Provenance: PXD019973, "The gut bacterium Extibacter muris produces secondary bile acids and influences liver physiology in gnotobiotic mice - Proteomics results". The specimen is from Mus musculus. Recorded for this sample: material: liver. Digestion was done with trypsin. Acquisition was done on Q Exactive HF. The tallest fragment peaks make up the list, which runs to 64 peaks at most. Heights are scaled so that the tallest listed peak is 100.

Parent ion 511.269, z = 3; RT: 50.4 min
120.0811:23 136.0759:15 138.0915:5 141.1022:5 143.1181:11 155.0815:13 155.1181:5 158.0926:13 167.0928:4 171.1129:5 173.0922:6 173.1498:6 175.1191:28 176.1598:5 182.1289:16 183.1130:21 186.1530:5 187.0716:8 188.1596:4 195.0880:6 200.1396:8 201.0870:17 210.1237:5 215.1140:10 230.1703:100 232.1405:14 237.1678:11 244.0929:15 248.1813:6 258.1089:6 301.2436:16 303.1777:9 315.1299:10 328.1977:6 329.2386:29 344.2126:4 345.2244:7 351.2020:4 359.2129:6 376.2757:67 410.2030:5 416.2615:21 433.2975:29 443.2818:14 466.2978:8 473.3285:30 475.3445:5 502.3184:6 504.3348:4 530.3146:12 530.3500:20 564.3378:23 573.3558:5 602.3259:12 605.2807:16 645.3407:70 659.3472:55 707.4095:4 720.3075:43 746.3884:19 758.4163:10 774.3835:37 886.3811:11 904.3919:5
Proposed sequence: (tmt)-VNSDEVGGEALGR
Confidence: high
Backbone bonds with an ion: 11 of 12 | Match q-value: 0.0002 | Measured neutral mass: 1530.785 Da | Stretches of unproven order: G8-E9
Interpreted peaks:
cleaved tag: 230.1703
b4: 645.3407
y7: 659.3472
b5: 774.3835
b1: 329.2386
y1: 175.1191
y4: 416.2615
a5: 746.3884
a1: 301.2436
internal GGE: 244.0929
b2: 443.2818
y2: 232.1405
y1-NH3: 158.0926
b3: 530.3146
y6: 602.3259
internal GGEA: 315.1299
y2-NH3: 215.1140
y8: 758.4163
y3: 345.2244
internal GEA: 258.1089
y3-NH3: 328.1977
a3: 502.3184